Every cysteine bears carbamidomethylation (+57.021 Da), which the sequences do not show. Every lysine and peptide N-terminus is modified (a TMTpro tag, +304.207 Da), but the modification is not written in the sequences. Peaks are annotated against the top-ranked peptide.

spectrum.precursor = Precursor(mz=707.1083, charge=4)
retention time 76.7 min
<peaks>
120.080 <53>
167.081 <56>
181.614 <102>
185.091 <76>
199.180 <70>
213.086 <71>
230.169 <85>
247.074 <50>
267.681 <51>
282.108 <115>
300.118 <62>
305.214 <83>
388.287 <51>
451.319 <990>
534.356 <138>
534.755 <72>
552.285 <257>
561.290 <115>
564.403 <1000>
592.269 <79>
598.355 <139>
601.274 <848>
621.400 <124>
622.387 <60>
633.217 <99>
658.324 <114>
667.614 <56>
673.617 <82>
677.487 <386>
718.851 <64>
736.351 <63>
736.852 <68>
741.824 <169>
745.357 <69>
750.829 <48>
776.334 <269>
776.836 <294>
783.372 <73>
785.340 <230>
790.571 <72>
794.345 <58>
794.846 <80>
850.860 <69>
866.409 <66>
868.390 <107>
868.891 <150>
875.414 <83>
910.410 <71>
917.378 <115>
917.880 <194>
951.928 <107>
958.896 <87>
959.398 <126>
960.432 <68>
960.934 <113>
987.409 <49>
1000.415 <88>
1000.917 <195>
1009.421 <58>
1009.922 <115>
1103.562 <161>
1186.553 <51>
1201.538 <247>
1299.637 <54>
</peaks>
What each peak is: 451.319 [y1] | 564.403 [y2] | 677.487 [y3] | 790.571 [y4] | 1201.538 [b7] | 601.274 [b7^2] | 750.829 [b10^2] | 794.345 [b11^2] | 917.378 [b13^2] | 534.755 [b6-H2O^2] | 1103.562 [b7-H3PO4] | 552.285 [b7-H3PO4^2] | 592.269 [b7-H2O^2] | 658.324 [b9-H3PO4^2] | 741.824 [b10-H2O^2] | 745.357 [b11-H3PO4^2] | 785.340 [b11-H2O^2] | 850.860 [b12-H2O^2] | 868.390 [b13-H3PO4^2] | 958.896 [b14-H2O^2] | 959.398 [b14-NH3^2] | 1009.421 [b15-H2O^2] | 1009.922 [b15-NH3^2] | 185.091 [internal-DP-CO] | 213.086 [internal-DP] | 247.074 [internal-MD] | 282.108 [internal-PDS-H2O] | 300.118 [internal-PDS] | 633.217 [internal-PDSSMD] | 305.214 [intact tag] | 794.846 [b11^2 13C] | 868.891 [b13-H3PO4^2 13C] | 917.880 [b13^2 13C]
First choice: ERSES(ph)LDPDSSMDTTLILK
How sure: fair, 70%
Not ruled out: ERS(ph)ESLDPDSSMDTTLILK [speculative, 30%]
Positional isomers that this scan does not fully resolve.
Measured neutral mass: 2824.404 Da

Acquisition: Source species: Homo sapiens. Sample conditions: strain: RPE1; material: cells; tmt mix: wild type and Cdh1 mutant, barasertib and untreated. Enzyme: trypsin. Mass spectrometer Orbitrap Eclipse, fragmentation HCD.